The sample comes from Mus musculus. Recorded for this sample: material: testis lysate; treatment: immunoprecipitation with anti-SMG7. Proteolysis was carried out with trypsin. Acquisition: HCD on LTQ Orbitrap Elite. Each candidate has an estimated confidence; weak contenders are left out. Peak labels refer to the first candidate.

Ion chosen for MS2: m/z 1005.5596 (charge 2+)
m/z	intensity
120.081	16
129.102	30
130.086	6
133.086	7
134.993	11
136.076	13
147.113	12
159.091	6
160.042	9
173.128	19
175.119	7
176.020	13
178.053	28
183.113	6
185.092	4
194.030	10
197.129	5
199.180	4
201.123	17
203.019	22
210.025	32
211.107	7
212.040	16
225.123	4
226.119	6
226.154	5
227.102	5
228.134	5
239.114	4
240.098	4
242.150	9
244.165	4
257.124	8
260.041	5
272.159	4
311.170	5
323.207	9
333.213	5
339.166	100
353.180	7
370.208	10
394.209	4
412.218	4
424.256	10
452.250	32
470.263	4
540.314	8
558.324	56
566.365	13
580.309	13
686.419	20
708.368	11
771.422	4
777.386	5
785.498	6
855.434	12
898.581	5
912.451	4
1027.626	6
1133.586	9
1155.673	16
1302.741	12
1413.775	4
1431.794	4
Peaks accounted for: 558.324 is y6, 129.102 is y1-H2O, 686.419 is y7, 1155.673 is y12, 147.113 is y1, 855.434 is b7, 370.208 is int. QLQ, 540.314 is y6-H2O, 130.086 is y1-NH3, 785.498 is y8, 226.119 is int. PGA, 1027.626 is y10, 898.581 is y9, 333.213 is y3, 912.451 is b8, 412.218 is int. PGASV
Leading candidate: [Acetyl]-EVQLQQSGAELVKPGASVK
Probability correct: 0.90
PTMs: acetylation on the N-terminus | Chemical formula: C87H148N24O30 | Theoretical neutral mass: 2009.0793 Da | Precursor mass error: +12.6 ppm | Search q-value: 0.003 | Precursor neutral mass: 2009.105 Da